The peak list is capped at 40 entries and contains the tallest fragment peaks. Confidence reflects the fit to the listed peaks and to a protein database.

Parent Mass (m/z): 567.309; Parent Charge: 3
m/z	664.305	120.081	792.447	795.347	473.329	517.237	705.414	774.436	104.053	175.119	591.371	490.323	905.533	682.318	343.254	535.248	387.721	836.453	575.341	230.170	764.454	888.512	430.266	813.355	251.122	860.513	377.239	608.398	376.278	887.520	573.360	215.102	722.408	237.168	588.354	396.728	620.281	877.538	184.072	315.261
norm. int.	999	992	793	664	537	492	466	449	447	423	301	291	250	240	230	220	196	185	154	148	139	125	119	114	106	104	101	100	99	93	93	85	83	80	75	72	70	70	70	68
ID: [+229.1629]-FPTFNFEDPK[+229.1629] [99%]
Modifications: a TMT 6/10/11-plex tag on the N-terminus and a TMT 6/10/11-plex tag on K10 | Matched intensity: 24% | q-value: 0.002 | Species: Rattus norvegicus | Measured neutral mass: 1698.905 Da
Ions assigned: immonium F 120.08, y2 473.33, b5 836.45, b3 575.34, cleaved tag 230.17, b1 377.24, y1 376.28, b4 722.41, y2++ 237.17, y3 588.35

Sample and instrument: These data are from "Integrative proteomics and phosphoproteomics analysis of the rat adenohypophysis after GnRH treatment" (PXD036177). Taxonomy: Rattus norvegicus. Recorded for this sample: material: adenohypophysis; multiplexed conditions: negative control and GnRH (gonadorelin) treated. Protease: trypsin. The peptide ions were fragmented by HCD; the mass spectrometer was Q Exactive HF.